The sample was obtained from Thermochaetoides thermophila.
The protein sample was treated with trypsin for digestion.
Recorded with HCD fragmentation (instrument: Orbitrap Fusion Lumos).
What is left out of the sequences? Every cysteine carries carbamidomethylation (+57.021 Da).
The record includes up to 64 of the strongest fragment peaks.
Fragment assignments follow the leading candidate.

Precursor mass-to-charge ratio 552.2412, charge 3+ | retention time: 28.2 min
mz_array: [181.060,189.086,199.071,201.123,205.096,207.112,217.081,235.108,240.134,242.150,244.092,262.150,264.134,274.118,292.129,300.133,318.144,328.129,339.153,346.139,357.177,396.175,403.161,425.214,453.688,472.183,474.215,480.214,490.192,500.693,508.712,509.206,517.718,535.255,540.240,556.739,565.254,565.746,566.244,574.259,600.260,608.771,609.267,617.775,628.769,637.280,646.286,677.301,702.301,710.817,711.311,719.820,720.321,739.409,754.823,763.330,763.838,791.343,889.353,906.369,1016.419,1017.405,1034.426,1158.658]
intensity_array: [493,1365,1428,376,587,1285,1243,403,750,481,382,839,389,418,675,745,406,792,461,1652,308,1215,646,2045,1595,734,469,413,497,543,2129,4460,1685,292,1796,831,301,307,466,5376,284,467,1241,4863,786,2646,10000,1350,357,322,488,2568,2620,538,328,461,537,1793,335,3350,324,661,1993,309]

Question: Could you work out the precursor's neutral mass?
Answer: 1653.702 Da, found by subtracting 1.00728 from the m/z and multiplying the difference by 3.

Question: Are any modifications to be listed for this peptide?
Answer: The answer is no.

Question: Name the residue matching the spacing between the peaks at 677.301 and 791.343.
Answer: Observed difference: 114.042. Matching residue: asparagine (N). Residue mass: 114.043.

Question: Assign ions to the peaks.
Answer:
646.29 y11++
574.26 y9++
617.78 y10++
509.21 y8-NH3++
906.37 y7+
637.28 y11-H2O++
720.32 y12++ iso1
719.82 y12++
508.71 y8-H2O++
425.21 y3+
1034.43 y8+
540.24 y4+
791.34 y6+
517.72 y8++
346.14 b3-H2O+
453.69 y7++
199.07 b2-H2O+
189.09 a2+
677.30 y5+
207.11 int SF-CO
217.08 b2+
609.27 y10-NH3++
396.18 y6++
262.15 y2+
292.13 int SFG
1017.41 y8-NH3+
403.16 b4-H2O+
205.10 int FG
763.84 y13++ iso1
490.19 b5-H2O+
711.31 y12-NH3++
242.15 int LQ
608.77 y10-H2O++
339.15 y5++
763.33 y13++
274.12 int SFG-H2O
480.21 y12+++
235.11 int SF
244.09 int QD
201.12 int SL
754.82 y13-NH3++
1016.42 y8-H2O+
710.82 y12-H2O++
357.18 int LQD
565.75 y9-NH3++
565.25 y9-H2O++

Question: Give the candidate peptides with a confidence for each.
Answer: {"ESFGSLQDNHDYSR": "confident"}